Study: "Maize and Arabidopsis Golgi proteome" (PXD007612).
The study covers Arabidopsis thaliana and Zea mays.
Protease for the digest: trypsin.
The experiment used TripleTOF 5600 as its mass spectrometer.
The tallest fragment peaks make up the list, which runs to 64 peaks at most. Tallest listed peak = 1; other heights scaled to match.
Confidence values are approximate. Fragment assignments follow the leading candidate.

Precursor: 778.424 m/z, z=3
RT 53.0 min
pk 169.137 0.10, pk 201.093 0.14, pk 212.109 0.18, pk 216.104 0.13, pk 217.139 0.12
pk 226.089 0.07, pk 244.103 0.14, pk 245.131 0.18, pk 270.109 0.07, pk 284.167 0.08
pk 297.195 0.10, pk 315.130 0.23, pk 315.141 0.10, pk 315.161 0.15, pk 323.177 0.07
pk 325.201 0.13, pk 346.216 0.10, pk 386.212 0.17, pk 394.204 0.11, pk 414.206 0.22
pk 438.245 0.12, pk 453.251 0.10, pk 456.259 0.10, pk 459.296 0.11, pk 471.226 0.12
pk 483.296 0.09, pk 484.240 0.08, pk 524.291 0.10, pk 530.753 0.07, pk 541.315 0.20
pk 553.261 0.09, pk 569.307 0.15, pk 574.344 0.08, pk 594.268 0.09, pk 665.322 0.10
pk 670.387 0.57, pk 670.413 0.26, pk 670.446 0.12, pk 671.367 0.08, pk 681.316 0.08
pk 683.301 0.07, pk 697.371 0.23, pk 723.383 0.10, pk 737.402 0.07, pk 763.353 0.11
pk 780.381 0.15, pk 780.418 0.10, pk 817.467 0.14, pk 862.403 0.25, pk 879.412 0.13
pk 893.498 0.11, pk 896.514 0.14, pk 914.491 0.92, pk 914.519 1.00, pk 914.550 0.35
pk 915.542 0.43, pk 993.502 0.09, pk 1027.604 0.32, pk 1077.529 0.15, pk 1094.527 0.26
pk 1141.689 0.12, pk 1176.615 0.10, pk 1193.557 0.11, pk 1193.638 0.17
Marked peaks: 346.216 (y3), 459.296 (y4), 670.387 (y6), 817.467 (y7), 914.519 (y8), 1027.604 (y9), 201.093 (b2), 315.130 (b3), 414.206 (b4), 471.226 (b5), 683.301 (b7), 780.381 (b8), 879.412 (b9), 1094.527 (b11), 1193.557 (b12), 665.322 (b7-H2O), 763.353 (b8-NH3), 862.403 (b9-NH3), 1077.529 (b11-NH3), 386.212 (a4), 270.109 (internal GPD), 284.167 (internal PVS), 453.251 (internal PNIQ), 524.291 (internal PNIQA), 569.307 (internal PFPNI), 697.371 (internal PFPNIQ)
Proposed peptide: AENVGPDPVSQVLLPFPNIQAK (99%)
PTMs: none
Theoretical neutral mass: 2332.2427 Da